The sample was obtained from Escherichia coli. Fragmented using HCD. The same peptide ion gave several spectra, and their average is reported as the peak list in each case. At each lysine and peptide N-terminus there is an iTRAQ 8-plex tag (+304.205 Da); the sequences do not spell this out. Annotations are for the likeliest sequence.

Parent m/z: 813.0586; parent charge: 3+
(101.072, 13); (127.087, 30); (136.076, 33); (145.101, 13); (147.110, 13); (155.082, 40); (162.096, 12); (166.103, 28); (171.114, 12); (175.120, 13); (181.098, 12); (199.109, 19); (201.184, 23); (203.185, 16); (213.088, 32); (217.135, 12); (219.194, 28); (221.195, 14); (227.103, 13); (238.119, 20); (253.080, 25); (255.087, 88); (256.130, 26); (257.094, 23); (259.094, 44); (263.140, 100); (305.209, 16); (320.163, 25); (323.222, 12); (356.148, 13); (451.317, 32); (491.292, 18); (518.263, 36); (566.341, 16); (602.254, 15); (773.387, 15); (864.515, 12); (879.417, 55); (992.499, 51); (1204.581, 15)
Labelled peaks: y2 = 263.140 | b5 = 879.417 | b6 = 992.499 | y5 = 518.263 | int(PGT) = 256.130 | y3 = 320.163 | int(PGT-18) = 238.119 | b1 = 491.292 | whole tag = 305.209 | int(PDFGNA) = 602.254 | b8 = 1204.581 | y8 = 773.387
Sequence: WTGN(+0.98)DIPDFGNAAPGTPTGPF
P(correct): 0.90
Mods: deamidation on N4; Elemental formula: C104[13C]7H157N26[15N]O35; Calculated mass: 2436.1541 Da; Species: Escherichia coli; Order taken from the database: T2-D5, P7-D8, F9-A13, P14-T16, P17-T18, P20-F21